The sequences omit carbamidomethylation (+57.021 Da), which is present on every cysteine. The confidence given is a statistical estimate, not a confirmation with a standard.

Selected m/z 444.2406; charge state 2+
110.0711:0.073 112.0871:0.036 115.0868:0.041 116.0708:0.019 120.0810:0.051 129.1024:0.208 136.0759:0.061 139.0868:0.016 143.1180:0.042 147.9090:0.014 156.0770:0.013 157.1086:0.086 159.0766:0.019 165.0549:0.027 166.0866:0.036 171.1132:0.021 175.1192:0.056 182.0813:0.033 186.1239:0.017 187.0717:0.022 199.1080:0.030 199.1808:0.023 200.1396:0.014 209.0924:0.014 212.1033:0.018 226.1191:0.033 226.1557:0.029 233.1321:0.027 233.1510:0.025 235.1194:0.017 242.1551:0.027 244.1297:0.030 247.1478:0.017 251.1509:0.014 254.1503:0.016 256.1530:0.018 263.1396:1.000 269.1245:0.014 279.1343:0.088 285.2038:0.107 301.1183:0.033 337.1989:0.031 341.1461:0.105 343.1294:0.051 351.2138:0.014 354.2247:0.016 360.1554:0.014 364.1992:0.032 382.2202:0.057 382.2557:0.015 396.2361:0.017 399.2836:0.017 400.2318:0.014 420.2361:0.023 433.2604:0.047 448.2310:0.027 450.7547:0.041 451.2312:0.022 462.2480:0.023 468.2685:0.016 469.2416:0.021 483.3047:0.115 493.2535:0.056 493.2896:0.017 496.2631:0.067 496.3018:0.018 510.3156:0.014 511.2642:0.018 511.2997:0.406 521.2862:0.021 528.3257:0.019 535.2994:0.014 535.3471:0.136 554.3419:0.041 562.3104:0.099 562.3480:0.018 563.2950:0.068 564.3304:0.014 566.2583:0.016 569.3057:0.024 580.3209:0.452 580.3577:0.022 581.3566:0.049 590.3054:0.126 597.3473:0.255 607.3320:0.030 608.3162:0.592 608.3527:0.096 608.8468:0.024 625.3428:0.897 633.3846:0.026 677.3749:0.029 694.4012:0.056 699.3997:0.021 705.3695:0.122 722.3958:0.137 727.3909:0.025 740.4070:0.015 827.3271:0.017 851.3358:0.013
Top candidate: RKPENPF
How sure: 98%
Modifications: none
Mass error: +0.6 ppm
Share of listed intensity explained: 56%
Cleavages seen: 5 of 6
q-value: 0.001
From protein: Large ribosomal subunit protein uL4m (mrpl-4, O17005)
Location: 39-45
Protein's organism: Caenorhabditis elegans
Measured neutral mass: 886.467 Da
Stretches of unproven order: R1-K2
Peak annotations: 112.0871: R-NH3 immonium; 120.0810: F immonium; 166.0866: y1; 212.1033: internal-NP; 226.1557: internal-KP; 247.1478: b4-H2O^2; 256.1530: b4^2; 263.1396: y2; 285.2038: b2; 341.1461: internal-PEN; 360.1554: y3-NH3; 382.2557: b3; 469.2416: internal-KPEN; 483.3047: a4; 493.2896: b4-H2O; 511.2997: b4; 597.3473: a5; 607.3320: b5-H2O; 608.3162: b5-NH3; 625.3428: b5; 694.4012: a6; 705.3695: b6-NH3; 722.3958: b6

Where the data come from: Species of origin: Caenorhabditis elegans. The sample: strain: syp-4::ha(ie29); gfp::cosa-1(meIs8); genotype: HA-tagged SYP-4, GFP-tagged COSA-1; material: meiotic nuclei from germline; time: young adult (48 hours after L1); medium: peptone-enriched nematode growth medium with E. coli OP50; treatment: bait: anti-HA antibody (SYP-4::HA); extract: anti-HA immunoprecipitation, in-gel digestion. The proteins underwent chymotrypsin digestion.